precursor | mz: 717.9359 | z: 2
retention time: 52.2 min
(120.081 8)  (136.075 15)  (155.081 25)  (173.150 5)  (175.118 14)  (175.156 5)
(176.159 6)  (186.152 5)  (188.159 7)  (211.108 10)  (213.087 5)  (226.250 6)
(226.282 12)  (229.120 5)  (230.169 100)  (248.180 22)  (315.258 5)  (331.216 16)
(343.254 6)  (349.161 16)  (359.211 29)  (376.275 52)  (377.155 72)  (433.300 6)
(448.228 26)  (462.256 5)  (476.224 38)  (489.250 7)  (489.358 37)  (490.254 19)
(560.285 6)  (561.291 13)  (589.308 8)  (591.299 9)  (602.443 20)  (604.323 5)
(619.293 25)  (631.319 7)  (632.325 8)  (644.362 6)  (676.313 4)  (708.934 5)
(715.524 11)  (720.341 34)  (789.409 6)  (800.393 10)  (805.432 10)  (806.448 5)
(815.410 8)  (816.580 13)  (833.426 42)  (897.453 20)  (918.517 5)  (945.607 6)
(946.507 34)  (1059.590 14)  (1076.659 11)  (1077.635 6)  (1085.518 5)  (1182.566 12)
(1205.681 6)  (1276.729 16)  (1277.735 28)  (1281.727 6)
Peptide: (tmt)-EMETLILK(tmt)
Estimated probability: 99%
Modifications: a TMT 6/10/11-plex tag on the N-terminus and a TMT 6/10/11-plex tag on K8
Calculated monoisotopic mass: 1433.8569 Da
Precursor mass error: +0.2 ppm
Explained intensity: 50%
Protein's organism: Homo sapiens
Observed mass: 1433.857 Da
Peaks accounted for:
ion	m/z
y1	376.28
y2	489.36
y3	602.44
y4	715.52
y5	816.58
y6	945.61
y7	1076.66
b1	359.21
b2	490.25
b3	619.29
b4	720.34
b5	833.43
b6	946.51
b7	1059.59
b5-18	815.41
a1	331.22
a2	462.26
a3	591.30
a5	805.43
a6	918.52
parent-18^2	708.93
tag ion	230.17

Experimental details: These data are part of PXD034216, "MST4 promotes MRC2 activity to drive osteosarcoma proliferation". Source species: Homo sapiens. Recorded for this sample: strain: SaOS-2; material: osteosarcoma cells; tmt mix: MST4 overexpression and empty vector control, three replicates each. The sample was digested using trypsin. Setup: Orbitrap Fusion, HCD.